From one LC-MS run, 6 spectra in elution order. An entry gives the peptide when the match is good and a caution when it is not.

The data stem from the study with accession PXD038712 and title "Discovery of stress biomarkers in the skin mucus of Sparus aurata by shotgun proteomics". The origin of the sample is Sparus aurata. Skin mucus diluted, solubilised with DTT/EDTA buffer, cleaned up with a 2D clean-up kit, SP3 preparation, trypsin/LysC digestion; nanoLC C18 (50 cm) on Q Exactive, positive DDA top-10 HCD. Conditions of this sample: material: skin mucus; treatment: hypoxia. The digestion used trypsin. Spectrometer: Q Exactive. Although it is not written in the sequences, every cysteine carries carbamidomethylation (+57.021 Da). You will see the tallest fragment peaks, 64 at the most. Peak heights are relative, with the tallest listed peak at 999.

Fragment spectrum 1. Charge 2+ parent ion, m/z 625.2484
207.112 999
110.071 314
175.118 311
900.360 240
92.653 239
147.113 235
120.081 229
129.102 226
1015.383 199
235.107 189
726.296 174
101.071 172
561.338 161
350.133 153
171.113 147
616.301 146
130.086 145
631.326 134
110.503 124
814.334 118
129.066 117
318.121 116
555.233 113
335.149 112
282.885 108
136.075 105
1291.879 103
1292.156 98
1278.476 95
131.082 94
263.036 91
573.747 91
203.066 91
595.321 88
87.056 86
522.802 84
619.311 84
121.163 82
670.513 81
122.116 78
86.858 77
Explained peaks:
y1 +R: 175.118
y2 +C: 335.149
y4 +GY: 555.233
y6 +GN: 726.296
y8 +SS: 900.360
y9 +D: 1015.383
b2 +SF: 235.107
b3 +D: 350.133
y2-NH3: 318.121
a2: 207.112
internal DS: 203.066
imm N: 87.056
imm F: 120.081
imm Y: 136.075
Sequence: SFDSSGNGYCR
Certainty: almost certain
Modifications: only the fixed ones

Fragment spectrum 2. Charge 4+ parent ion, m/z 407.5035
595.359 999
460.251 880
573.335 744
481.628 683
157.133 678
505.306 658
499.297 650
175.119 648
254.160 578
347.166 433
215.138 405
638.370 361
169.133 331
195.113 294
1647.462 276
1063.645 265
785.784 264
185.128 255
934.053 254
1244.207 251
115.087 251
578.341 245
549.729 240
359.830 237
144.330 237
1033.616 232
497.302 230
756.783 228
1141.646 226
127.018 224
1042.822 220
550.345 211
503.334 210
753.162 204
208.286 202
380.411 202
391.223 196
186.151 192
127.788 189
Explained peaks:
y1 +R: 175.119
y4 +PQV: 499.297
y9^2: 497.302
y11^2 +PV: 595.359
y13^3 +PR: 481.628
y14^3 +A: 505.306
b2 +IA: 185.128
y5-NH3: 638.370
a2: 157.133
internal PRPVAG: 578.341
Sequence: IAPRPVAGPLRPQVR
Certainty: highly likely
Modifications: none

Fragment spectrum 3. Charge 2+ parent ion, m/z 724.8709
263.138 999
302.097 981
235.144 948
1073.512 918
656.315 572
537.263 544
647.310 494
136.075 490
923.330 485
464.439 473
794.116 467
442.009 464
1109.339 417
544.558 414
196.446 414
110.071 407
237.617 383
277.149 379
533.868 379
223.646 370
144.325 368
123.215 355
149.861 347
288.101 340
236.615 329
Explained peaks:
y6: 647.310
y10: 1073.512
y10^2: 537.263
b2 +YV: 263.138
a2: 235.144
imm Y: 136.075
Sequence: YVLPTVEGTDQAR
Certainty: highly likely
Modifications: none

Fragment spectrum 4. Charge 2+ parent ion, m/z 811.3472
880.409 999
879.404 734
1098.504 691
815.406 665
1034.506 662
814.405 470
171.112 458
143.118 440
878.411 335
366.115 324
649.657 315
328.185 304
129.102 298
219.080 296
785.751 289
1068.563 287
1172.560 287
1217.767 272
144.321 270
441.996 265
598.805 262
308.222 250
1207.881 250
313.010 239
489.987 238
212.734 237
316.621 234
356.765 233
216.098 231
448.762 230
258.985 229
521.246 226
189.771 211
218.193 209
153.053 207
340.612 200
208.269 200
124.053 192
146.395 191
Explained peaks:
y10: 1098.504
b2 +MS: 219.080
b3 +M[Oxidation]: 366.115
y10-CH4SO: 1034.506
Sequence: MSM[Oxidation]ASPSVGSMFM[Oxidation]AR
Certainty: less likely
Alternatives: MSM[Oxidation]ASPSVGSM[Oxidation]FMAR - less likely
These differ only in where the modification sits.

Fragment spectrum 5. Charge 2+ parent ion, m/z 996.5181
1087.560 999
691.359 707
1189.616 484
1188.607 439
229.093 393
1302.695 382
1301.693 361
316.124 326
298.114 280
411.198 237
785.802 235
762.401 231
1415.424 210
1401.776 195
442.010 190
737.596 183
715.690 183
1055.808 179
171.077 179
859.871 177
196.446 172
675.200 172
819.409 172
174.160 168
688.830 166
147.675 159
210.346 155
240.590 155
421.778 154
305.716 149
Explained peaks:
y7: 691.359
y8 +A: 762.401
y11 +PDI: 1087.560
y12 +T: 1188.607
b2 +NN: 229.093
b3 +S: 316.124
b3-H2O: 298.114
b4-H2O: 411.198
y12 13C: 1189.616
Sequence: NNSLYVLTPDIAPTASTSK
Certainty: highly likely
Modifications: none

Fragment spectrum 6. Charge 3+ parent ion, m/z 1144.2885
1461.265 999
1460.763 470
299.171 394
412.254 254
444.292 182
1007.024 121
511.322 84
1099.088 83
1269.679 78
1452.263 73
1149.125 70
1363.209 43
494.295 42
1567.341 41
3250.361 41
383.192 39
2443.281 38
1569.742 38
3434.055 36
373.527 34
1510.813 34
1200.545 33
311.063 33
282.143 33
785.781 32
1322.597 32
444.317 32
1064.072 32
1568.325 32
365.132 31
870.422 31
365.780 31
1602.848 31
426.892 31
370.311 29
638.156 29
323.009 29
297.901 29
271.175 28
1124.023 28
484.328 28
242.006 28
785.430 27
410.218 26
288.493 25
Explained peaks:
y4: 444.292
y21^2: 1007.024
y23^2 +AL: 1099.088
y26^2 +NQV: 1269.679
y30^2: 1460.763
b3 +NLA: 299.171
b4 +L: 412.254
b5 +V: 511.322
y30-NH3^2: 1452.263
b3-NH3: 282.143
b5-NH3: 494.295
a3: 271.175
internal PVAD: 383.192
y30^2 13C: 1461.265
Sequence: NLALVPVADNQVALPSSSGVGAMVRPVTGADVGIR
Certainty: about even